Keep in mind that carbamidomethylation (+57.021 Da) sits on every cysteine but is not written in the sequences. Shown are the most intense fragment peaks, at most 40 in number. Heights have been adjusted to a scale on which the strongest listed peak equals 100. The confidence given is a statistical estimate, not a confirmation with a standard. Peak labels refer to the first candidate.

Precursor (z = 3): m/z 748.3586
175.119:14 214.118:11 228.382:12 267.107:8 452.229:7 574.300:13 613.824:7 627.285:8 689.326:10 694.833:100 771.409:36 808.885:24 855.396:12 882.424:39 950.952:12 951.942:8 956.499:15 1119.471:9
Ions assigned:
m/z 175.12: y1 +R
m/z 574.30: y5
m/z 689.33: y6 +D
m/z 1119.47: y10
m/z 694.83: y12^2+ +IR
m/z 808.89: y14^2+ +ID
m/z 882.42: y15^2+ +F
m/z 950.95: y16^2+ +H
m/z 214.12: b3 +AAA
m/z 627.29: b6 +EHF
m/z 855.40: b8 +ID
m/z 267.11: EH internal
Likeliest peptide: AAAEHFIDIRPMSDDEAAQR
Confidence: 0.90
PTMs: none
Formula: C94H147N29O33S
Theoretical neutral mass: 2242.0437 Da
Error: +4.6 ppm
Matched intensity: 75%
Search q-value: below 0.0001
Measured neutral mass: 2242.054 Da
Order not shown by the fragments: I7-D8, I9-R10, P11-D14, E16-Q19

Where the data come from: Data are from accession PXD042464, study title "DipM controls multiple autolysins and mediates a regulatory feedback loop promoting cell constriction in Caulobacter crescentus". Organism: Caulobacter vibrioides. The sample: strain: NA1000 derivative; material: cells; extract: anti-FLAG co-immunoprecipitation after formaldehyde crosslinking. Proteins were cut into peptides with trypsin. How were the spectra acquired? On Q Exactive Plus, using HCD.